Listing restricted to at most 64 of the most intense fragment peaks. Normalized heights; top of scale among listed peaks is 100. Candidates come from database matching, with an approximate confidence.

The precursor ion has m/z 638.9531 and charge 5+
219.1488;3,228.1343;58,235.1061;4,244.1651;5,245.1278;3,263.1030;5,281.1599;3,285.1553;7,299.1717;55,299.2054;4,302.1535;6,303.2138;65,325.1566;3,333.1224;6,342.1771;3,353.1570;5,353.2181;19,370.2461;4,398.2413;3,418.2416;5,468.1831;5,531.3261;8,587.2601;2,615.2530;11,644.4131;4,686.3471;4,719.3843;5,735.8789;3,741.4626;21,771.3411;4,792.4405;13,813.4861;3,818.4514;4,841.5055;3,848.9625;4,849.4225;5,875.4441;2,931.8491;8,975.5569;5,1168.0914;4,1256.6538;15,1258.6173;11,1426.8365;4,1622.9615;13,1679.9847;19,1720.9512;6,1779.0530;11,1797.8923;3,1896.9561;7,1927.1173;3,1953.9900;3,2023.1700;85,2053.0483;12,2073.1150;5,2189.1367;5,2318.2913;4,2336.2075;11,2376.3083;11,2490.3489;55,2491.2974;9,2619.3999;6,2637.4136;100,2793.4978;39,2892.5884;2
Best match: INAVGVFDGGTHPFVGPVTTRVEVPLIDKR
Assignment confidence: 99%
Mods: none; Molecular formula: C145H232N40O41; Mass error: -0.2 ppm; Matched intensity: 77%; Protein match: Translation initiation factor 5A (eIF-5A, A0A060HQQ8); Residues the ladder does not order: I1-N2, G5-V6, G10-H12, P13-F14, P17-V18, T19-V24, K29-R30
Labelled peaks:
m/z 303.2138: y2
m/z 418.2416: y3
m/z 531.3261: y4
m/z 644.4131: y5
m/z 741.4626: y6
m/z 1426.8365: y12
m/z 1622.9615: y14
m/z 1679.9847: y15
m/z 1779.0530: y16
m/z 2023.1700: y18
m/z 2318.2913: y21
m/z 792.4405: y22^3
m/z 2490.3489: y23
m/z 2637.4136: y24
m/z 2793.4978: y26
m/z 931.8491: y26^3
m/z 2892.5884: y27
m/z 228.1343: b2
m/z 299.1717: b3
m/z 398.2413: b4
m/z 2619.3999: y24-18
m/z 281.1599: b3-18
m/z 370.2461: a4
m/z 235.1061: internal FD-28
m/z 245.1278: internal PF
m/z 263.1030: internal FD
m/z 285.1553: internal NAV
m/z 342.1771: internal NAVG
m/z 353.1570: internal GGTH
m/z 353.2181: internal VGPV

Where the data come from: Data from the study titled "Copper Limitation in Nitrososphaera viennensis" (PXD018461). Taxon: Nitrososphaera viennensis EN76. Protein digestion was performed with trypsin. Instrument | Q Exactive Plus. Charge deconvolution was applied to those fragments whose charge was readable.